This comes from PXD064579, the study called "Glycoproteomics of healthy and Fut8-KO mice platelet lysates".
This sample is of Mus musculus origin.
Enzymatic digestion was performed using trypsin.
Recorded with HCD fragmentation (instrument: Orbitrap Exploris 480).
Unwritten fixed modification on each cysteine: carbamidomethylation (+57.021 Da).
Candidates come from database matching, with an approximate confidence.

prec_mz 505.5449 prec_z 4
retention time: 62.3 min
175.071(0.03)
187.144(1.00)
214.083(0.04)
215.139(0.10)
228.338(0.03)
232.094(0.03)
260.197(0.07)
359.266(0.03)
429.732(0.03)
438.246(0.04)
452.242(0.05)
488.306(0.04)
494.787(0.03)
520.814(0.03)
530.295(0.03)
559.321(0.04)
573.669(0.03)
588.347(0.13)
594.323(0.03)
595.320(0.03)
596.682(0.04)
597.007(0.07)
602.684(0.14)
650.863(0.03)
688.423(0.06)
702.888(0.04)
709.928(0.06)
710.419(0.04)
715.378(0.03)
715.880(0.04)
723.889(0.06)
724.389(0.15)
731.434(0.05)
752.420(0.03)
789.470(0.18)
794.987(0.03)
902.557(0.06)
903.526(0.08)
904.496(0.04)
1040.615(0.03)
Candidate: TISSGIHLK[Carbamyl]HITSLEVIK
Reliability: 0.35
Neutral mass: 2018.150 Da
Fragment assignments: 175.07 = int SS, 187.14 = a2, 214.08 = int SSG-H2O, 215.14 = b2, 232.09 = int SSG, 260.20 = y2, 359.27 = y3, 488.31 = y4, 688.42 = y6, 789.47 = y7, 902.56 = y8